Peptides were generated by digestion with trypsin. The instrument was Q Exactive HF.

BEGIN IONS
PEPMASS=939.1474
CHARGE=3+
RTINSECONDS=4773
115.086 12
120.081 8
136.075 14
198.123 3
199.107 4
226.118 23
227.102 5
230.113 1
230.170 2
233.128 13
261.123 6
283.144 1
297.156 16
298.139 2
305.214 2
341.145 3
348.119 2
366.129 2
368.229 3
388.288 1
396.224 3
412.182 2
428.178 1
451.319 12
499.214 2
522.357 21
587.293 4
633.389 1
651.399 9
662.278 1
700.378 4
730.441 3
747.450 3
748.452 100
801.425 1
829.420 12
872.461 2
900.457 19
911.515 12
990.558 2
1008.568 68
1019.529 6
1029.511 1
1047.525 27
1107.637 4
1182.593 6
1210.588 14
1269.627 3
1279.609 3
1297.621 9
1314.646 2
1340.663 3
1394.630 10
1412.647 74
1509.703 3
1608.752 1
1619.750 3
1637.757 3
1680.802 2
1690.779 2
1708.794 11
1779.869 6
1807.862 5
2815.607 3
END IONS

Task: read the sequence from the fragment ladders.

A neutral mass of 2814.420 Da follows from the precursor at m/z 939.1474 with charge 3+.

Beginning at water plus a proton (19.018), read the y ions from the C-terminus:
y1 451.319: +432.301 = K(+304.21)
y2 522.357: +71.038 = A
y3 651.399: +129.042 = E
y4 748.452: +97.053 = P
y5 911.515: +163.063 = Y
y6 1008.568: +97.053 = P
y7 1107.637: +99.069 = V
From the final y ion to the whole peptide (MH+): 1707.79 = residues left unassigned

b ladder, read from the N-terminal end, beginning with a proton (1.007):
b? 587.293: +586.286 = residues left unassigned
b? 700.378: +113.085 = L/I
b? 829.420: +129.042 = E
b? 900.457: +71.037 = A
b? 1047.525: +147.068 = F
b? 1210.588: +163.063 = Y
b? 1297.621: +87.033 = S
b? 1412.647: +115.026 = D
b? 1509.703: +97.056 = P
b? 1637.757: +128.054 = Q
b? 1708.794: +71.037 = A
b? 1807.862: +99.068 = V

These singly charged ions give only part of the sequence: {586.286}LEAFYSDPQAVPYPEAK(+304.21). I and L are not distinguished.

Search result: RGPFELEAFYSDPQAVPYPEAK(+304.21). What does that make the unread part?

- RGPFE: calculated 586.286, observed 586.286
Its calculated mass is 2814.419 Da, and the precursor gives 2814.420.

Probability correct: 0.99
Assignments: y1 (451.32) | y2 (522.36) | y3 (651.40) | y4 (748.45) | y5 (911.52) | y6 (1008.57) | y7 (1107.64) | b5 (587.29) | b6 (700.38) | b7 (829.42) | b8 (900.46) | b9 (1047.53) | b10 (1210.59) | b11 (1297.62) | b12 (1412.65) | b13 (1509.70) | b14 (1637.76) | b15 (1708.79) | b16 (1807.86) | y3-H2O (633.39) | y4-H2O (730.44) | y6-H2O (990.56) | b9-H2O (1029.51) | b11-H2O (1279.61) | b12-H2O (1394.63) | b14-H2O (1619.75) | b15-H2O (1690.78) | a7 (801.43) | a8 (872.46) | a9 (1019.53) | a10 (1182.59) | a11 (1269.63) | a15 (1680.80) | a16 (1779.87) | int PQ-CO (198.12) | int PE-CO (199.11) | int PQ (226.12) | int PE (227.10) | int PY-CO (233.13) | int PY (261.12) | int PQA (297.16) | int PEA (298.14) | int DPQ (341.15) | int YSD-H2O (348.12) | int YSD (366.13) | int PQAV (396.22) | int DPQA (412.18) | int SDPQ (428.18) | imm(F) (120.08) | imm(Y) (136.08) | intact tag (305.21)